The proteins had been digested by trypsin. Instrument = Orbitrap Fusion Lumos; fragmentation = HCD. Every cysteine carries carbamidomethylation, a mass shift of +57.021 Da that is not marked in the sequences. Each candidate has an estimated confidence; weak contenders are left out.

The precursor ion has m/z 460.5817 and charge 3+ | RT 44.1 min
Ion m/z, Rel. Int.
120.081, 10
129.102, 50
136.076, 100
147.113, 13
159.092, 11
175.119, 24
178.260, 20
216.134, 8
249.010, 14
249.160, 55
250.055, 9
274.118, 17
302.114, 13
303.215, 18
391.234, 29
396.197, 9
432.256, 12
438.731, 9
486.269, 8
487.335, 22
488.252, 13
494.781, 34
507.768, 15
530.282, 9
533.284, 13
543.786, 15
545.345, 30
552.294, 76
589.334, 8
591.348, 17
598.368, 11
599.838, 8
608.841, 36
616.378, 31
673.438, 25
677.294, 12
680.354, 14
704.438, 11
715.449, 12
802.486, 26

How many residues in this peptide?
10 residues long.

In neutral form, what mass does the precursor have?
First m/z − 1.00728, then × 3: 1378.723 Da.

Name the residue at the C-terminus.
Lysine, K.

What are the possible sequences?
1. YIDWEKLERK	99%

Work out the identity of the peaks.
y(1)-H2O 129.102 | immonium Y 136.076 | y(1) 147.113 | immonium W 159.092 | a(2) 249.160 | int. DW-CO 274.118 | int. DW 302.114 | y(2) 303.215 | y(3) 432.256 | y(7)-NH3^2+ 486.269 | y(7)^2+ 494.781 | y(8)-NH3^2+ 543.786 | y(4) 545.345 | y(8)^2+ 552.294 | y(9)-H2O^2+ 599.838 | y(9)^2+ 608.841 | y(5) 673.438 | y(6) 802.486